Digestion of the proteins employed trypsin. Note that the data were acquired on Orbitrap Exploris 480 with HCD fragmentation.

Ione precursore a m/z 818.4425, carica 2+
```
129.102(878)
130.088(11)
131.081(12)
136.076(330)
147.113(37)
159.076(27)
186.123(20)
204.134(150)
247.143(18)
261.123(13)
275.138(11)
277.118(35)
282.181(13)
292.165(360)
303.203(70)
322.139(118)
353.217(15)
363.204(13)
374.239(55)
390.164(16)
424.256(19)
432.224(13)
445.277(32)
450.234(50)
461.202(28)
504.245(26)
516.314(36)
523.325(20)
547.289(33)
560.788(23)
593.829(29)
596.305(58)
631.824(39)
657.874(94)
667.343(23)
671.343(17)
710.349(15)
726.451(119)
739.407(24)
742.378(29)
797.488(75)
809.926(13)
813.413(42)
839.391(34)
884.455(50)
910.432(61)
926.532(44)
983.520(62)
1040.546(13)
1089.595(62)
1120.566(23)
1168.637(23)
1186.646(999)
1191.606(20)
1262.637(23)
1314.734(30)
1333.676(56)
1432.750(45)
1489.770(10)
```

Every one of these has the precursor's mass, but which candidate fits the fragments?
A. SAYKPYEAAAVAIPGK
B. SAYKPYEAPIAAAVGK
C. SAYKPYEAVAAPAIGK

Answer B: SAYKPYEAPIAAAVGK. Matched fragment ions of the b and y series: 20 for A, 33 for B and 20 for C.

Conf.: almost certain, 99%
Peak labels: [(147.113, "y1"), (204.134, "y2"), (303.203, "y3"), (374.239, "y4"), (445.277, "y5"), (516.314, "y6"), (726.451, "y8"), (797.488, "y9"), (926.532, "y10"), (1089.595, "y11"), (1186.646, "y12"), (593.829, "y12(2+)"), (1314.734, "y13"), (657.874, "y13(2+)"), (739.407, "y14(2+)"), (159.076, "b2"), (322.139, "b3"), (450.234, "b4"), (547.289, "b5"), (710.349, "b6"), (839.391, "b7"), (910.432, "b8"), (504.245, "b9(2+)"), (1120.566, "b10"), (560.788, "b10(2+)"), (1191.606, "b11"), (596.305, "b11(2+)"), (1262.637, "b12"), (631.824, "b12(2+)"), (1333.676, "b13"), (667.343, "b13(2+)"), (1432.750, "b14"), (1489.770, "b15"), (129.102, "y1-H2O"), (130.088, "y1-NH3"), (186.123, "y2-H2O"), (1168.637, "y12-H2O"), (432.224, "b4-H2O"), (131.081, "a2"), (809.926, "precursor-NH3(2+)"), (261.123, "internal-PY"), (282.181, "internal-API"), (292.165, "internal-YK"), (353.217, "internal-APIA"), (363.204, "internal-AYK"), (390.164, "internal-PYE"), (424.256, "internal-PIAAA"), (461.202, "internal-PYEA"), (523.325, "internal-PIAAAV"), (671.343, "internal-PYEAPI"), (136.076, "imm. Y")]